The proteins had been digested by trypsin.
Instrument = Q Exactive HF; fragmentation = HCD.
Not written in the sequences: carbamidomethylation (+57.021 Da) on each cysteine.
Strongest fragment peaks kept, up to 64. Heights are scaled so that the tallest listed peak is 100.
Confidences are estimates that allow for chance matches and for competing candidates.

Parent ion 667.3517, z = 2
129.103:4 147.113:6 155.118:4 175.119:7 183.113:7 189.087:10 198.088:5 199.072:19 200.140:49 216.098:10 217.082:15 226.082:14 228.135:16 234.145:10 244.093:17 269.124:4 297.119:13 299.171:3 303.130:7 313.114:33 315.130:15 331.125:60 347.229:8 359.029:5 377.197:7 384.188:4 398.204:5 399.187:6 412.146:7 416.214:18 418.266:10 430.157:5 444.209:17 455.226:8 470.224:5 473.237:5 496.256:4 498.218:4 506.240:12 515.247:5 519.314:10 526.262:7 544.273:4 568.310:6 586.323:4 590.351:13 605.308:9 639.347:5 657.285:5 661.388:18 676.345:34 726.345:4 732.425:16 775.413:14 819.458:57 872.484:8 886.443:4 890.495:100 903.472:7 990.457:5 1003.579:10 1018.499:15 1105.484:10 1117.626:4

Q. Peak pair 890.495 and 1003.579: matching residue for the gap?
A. Gap of 113.084 observed, consistent with residue mass 113.084 for leucine or isoleucine (L/I).

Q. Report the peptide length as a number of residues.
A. Number of residues: 14.

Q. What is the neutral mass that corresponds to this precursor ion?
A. The m/z less the proton mass (1.00728), all multiplied by 2, is 1332.689 Da.

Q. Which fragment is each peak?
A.
* 129.103 = y1-H2O
* 147.113 = y1
* 189.087 = a2
* 198.088 = internal TN-H2O
* 199.072 = b2-H2O
* 200.140 = internal NI-CO
* 216.098 = internal TN
* 217.082 = b2
* 228.135 = internal NI
* 234.145 = y2
* 299.171 = internal NIA
* 303.130 = a3
* 313.114 = b3-H2O
* 331.125 = b3
* 347.229 = y3
* 416.214 = a4
* 418.266 = y4
* 444.209 = b4
* 498.218 = b5-NH3
* 515.247 = b5
* 519.314 = y5
* 590.351 = y6
* 661.388 = y7
* 726.345 = b8-H2O
* 732.425 = y8
* 819.458 = y9
* 872.484 = y10-H2O
* 890.495 = y10
* 1003.579 = y11
* 1117.626 = y12

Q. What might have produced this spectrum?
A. DTNIASAAATALSK
Estimated confidence: 0.99

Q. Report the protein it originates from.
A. Aconitate hydratase B (acnB, P74582), residues 110 to 123.

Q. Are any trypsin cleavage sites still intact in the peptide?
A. There are none.